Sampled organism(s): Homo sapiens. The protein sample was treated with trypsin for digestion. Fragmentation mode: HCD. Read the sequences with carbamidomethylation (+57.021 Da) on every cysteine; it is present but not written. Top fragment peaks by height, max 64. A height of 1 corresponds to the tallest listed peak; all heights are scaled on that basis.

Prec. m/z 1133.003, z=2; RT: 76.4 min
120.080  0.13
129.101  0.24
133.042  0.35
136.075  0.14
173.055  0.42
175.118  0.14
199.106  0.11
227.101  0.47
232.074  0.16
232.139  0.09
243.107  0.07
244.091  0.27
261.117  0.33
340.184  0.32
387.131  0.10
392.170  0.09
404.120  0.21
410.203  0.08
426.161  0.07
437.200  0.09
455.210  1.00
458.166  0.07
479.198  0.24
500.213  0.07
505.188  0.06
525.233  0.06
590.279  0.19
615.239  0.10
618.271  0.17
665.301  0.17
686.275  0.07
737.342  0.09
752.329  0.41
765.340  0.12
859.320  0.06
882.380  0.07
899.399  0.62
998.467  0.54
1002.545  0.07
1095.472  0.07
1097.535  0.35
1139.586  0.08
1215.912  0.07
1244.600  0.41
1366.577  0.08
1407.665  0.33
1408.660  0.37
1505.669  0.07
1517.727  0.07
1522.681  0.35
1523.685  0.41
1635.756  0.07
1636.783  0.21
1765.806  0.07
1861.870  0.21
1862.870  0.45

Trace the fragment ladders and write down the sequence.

The precursor is at m/z 1133.003, its charge is 2+, and its neutral mass is 2263.991 Da.

Here is the y series, read from the C-terminus and starting from water plus a proton (19.018):
y1 175.118: +156.100 = R
y2 232.139: +57.021 = G
y3 392.170: +160.031 = C(+57.02)
y4 479.198: +87.028 = S
y6 665.301: +186.103 = a gap consistent with S + V
y7 752.329: +87.028 = S
y8 899.399: +147.070 = F
y9 998.467: +99.068 = V
y10 1097.535: +99.068 = V
y11 1244.600: +147.065 = F
y12 1407.665: +163.065 = Y
y13 1522.681: +115.016 = D
y(n) 1861.870: +339.189 = residues left unassigned
Mass difference, last y ion to MH+: 403.13 = residues left unassigned

b ions read from the N-terminal end; the starting point is a proton (1.007):
b(n) 173.055: +172.048 = a gap consistent with D + G
b(n) 244.091: +71.036 = A
b(n) 404.120: +160.029 = C(+57.02)
b(n) 1366.577: +962.457 = residues left unassigned

The steps fix <gap 172.048>AC<gap 339.189>DYFVVFS<gap 186.103>SCGR, where a mass stands for residues that they leave open.

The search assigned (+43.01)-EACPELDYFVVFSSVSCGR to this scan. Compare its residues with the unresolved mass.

172.048: (+43.01)-E, 172.048 by calculation
339.189: PEL, 339.179 by calculation
186.103: SV, 186.100 by calculation
The whole peptide comes to 2263.988 Da, against 2263.991 measured.

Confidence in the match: 99%
Fragment matches: imm(F) (120.080) | imm(C(cam)) (133.042) | imm(Y) (136.075) | b1 (173.055) | y1 (175.118) | internal-PE-CO (199.106) | internal-PE (227.101) | internal-AC (232.074) | y2 (232.139) | b2 (244.091) | internal-PEL (340.184) | internal-CPE (387.131) | y3 (392.170) | b3 (404.120) | internal-YFV (410.203) | internal-DYF (426.161) | internal-PELD (455.210) | internal-ACPE (458.166) | y4 (479.198) | internal-CPEL (500.213) | internal-DYFV (525.233) | internal-PELDY (618.271) | y6 (665.301) | y7 (752.329) | internal-PELDYF (765.340) | y8-NH3 (882.380) | y8 (899.399) | y9 (998.467) | y10 (1097.535) | y11 (1244.600) | b11 (1366.577) | y12 (1407.665) | y12 M+1 (1408.660) | y13-NH3 (1505.669) | y13 (1522.681) | y13 M+1 (1523.685) | y16 (1861.870) | y16 M+1 (1862.870)